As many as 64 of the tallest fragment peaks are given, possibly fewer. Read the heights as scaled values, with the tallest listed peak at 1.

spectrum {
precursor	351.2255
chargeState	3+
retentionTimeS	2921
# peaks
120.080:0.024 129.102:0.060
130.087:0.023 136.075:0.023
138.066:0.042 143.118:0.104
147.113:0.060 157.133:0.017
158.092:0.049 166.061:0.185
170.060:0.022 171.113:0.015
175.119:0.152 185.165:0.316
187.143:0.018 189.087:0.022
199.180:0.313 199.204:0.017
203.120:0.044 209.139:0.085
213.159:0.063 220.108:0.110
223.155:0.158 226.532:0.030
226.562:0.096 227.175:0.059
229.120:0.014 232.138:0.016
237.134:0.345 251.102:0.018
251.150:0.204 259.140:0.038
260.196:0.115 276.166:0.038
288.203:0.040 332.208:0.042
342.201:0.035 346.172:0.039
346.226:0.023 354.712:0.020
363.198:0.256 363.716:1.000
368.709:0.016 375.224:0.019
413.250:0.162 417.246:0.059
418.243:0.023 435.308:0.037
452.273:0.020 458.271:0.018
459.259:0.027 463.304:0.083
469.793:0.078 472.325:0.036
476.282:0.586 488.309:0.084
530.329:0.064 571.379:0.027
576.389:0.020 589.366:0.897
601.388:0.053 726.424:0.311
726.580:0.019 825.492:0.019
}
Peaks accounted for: 175.119 [y1] | 276.166 [y2] | 363.198 [y3] | 476.282 [y4] | 589.366 [y5] | 726.424 [y6] | 363.716 [y6²⁺] | 825.492 [y7] | 413.250 [y7²⁺] | 469.793 [y8²⁺] | 227.175 [b2] | 463.304 [b4] | 576.389 [b5] | 158.092 [y1-NH3] | 259.140 [y2-NH3] | 346.172 [y3-NH3] | 458.271 [y4-H2O] | 459.259 [y4-NH3] | 354.712 [y6-H2O²⁺] | 199.180 [a2] | 435.308 [a4] | 185.165 [internal LV-CO] | 189.087 [internal ST] | 209.139 [internal VH-CO] | 213.159 [internal LV] | 223.155 [internal HL-CO] | 237.134 [internal VH] | 251.150 [internal HL]
Hits:
1. LLVHLISTR | near certain
Modifications: none
Molecular formula: C48H86N14O12
Calculated monoisotopic mass: 1050.6550 Da
Bonds covered: 8 of 8
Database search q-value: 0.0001
Protein: Nucleoside-diphosphate sugar epimerase (Ferpe_1332, H9UD16)
Residues: 129-137
Taxon: Fervidobacterium pennivorans
Order taken from the database: none

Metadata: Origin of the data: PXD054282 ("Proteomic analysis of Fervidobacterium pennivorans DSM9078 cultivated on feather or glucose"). Organism: Fervidobacterium pennivorans DSM 9078. Conditions of this sample: strain: DSM 9078; genome: CP003260. Protease for the digest: trypsin. Recorded on Orbitrap Exploris 480.